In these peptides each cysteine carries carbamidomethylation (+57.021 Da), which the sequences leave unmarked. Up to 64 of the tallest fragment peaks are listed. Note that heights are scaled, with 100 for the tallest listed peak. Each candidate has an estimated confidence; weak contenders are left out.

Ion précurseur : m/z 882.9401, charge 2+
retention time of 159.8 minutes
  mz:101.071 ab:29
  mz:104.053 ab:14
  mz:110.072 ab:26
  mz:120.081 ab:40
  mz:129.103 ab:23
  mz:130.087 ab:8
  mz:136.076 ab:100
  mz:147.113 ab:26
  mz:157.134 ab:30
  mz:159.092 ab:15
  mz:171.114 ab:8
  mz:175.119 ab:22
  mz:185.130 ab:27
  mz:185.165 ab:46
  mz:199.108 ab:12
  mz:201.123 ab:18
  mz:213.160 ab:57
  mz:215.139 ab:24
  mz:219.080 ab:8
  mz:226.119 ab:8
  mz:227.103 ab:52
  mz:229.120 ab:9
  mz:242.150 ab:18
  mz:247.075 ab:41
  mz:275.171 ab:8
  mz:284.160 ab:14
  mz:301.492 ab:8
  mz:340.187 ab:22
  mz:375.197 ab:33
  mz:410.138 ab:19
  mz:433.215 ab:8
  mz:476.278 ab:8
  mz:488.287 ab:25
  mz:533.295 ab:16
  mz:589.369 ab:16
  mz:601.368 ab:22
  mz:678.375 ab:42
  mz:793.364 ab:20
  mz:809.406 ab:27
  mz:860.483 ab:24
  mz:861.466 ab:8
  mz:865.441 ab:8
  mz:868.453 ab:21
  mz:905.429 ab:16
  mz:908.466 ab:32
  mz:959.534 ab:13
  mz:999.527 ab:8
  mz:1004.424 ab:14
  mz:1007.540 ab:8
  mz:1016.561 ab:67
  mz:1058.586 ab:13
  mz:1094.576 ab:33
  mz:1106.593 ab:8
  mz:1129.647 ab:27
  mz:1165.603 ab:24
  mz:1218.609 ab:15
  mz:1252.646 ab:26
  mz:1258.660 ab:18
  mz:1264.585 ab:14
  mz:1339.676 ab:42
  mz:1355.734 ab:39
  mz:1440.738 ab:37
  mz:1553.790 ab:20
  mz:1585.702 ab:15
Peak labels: immonium M (104.053); y1-H2O (129.103); y1-NH3 (130.087); immonium Y (136.076); y1 (147.113); a2 (219.080); b2 (247.075); int PEI (340.187); y3 (375.197); b3 (410.138); y4 (488.287); y5 (601.368); y12^2 (678.375); y7 (860.483); y8 (959.534); y9-NH3 (999.527); y9 (1016.561); y10 (1129.647); y11 (1258.660); y12 (1355.734)
First choice: MDYPEIGVCVIINNK
Estimated confidence: confident
Mods: only the fixed ones
Chemical formula: C77H125N19O24S2
Matched intensity: 39%
Bonds covered: 11 of 14
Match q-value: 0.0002
Taxon: Gallus gallus
Order not fixed by the main ion series: M1-D2, C9-V10
Probable co-eluting peptide: LVLTSSASVVFEGTDIK (2+, m/z 883.48): b2 (213.160); y5 (533.295); y7 (809.406); y9 (1007.540); y10 (1094.576); y12 (1252.646); y13 (1339.676)

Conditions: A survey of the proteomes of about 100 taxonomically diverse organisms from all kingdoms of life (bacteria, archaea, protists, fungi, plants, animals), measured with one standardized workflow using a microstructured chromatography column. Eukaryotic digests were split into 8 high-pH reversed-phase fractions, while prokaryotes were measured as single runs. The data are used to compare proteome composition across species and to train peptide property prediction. Sample details: organism: Gallus gallus; fraction: high-pH fraction 7. Peptides were generated by digestion with trypsin. Setup: Q Exactive, HCD.